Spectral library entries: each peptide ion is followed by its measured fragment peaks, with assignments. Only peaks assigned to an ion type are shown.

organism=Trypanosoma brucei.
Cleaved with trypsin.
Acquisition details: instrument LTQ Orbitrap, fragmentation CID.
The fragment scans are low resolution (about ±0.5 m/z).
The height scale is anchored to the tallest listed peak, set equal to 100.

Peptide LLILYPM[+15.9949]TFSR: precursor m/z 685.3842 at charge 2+
<pre>
1. 227.14/7.0% b2
2. 340.13/10.3% b3
3. 425.34/4.7% a4
4. 453.21/7.0% b4
5. 454.21/1.5% b4 13C
6. 572.44/23.5% y9^2
7. 588.39/6.0% a5
8. 616.34/40.5% b5
9. 617.40/11.2% b5 13C
10. 754.39/100.0% y6
11. 755.47/36.0% y6 13C
12. 917.42/61.2% y7
13. 918.49/20.3% y7 13C
14. 1030.46/31.4% y8
15. 1031.58/15.3% y8 13C
16. 1108.60/2.4% b9
17. 1143.71/14.9% y9
18. 1144.54/6.7% y9 13C
</pre>
Est. probability: 99%

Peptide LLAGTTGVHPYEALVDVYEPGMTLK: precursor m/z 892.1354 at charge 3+
<pre>
1. 646.39/34.9% y6
2. 647.35/5.0% y6 13C
3. 655.82/2.4% b13^2
4. 712.49/4.5% b14^2
5. 753.01/10.6% b15-H2O^2
6. 757.45/3.5% y7-H2O
7. 762.10/16.5% b15^2
8. 775.46/26.5% y7
9. 776.39/5.2% y7 13C
10. 819.64/31.8% b16^2
11. 859.90/30.7% b17-H2O^2
12. 869.06/100.0% b17^2
13. 920.47/2.8% y8-H2O
14. 938.42/69.9% y8
15. 939.49/15.0% y8 13C
16. 941.71/15.8% b18-H2O^2
17. 950.63/42.5% b18^2
18. 1006.18/19.3% b19-H2O^2
19. 1015.14/79.0% b19^2
20. 1037.43/6.4% y9
21. 1092.37/8.0% b21^2 or b11-H2O
22. 1152.52/22.6% y10
23. 1153.70/4.0% y10 13C
24. 1157.76/35.8% b22^2
25. 1207.91/12.2% b23^2
26. 1251.66/4.3% y11
27. 1264.80/23.6% b24^2
28. 1423.80/2.8% b14
</pre>
Est. probability: 99%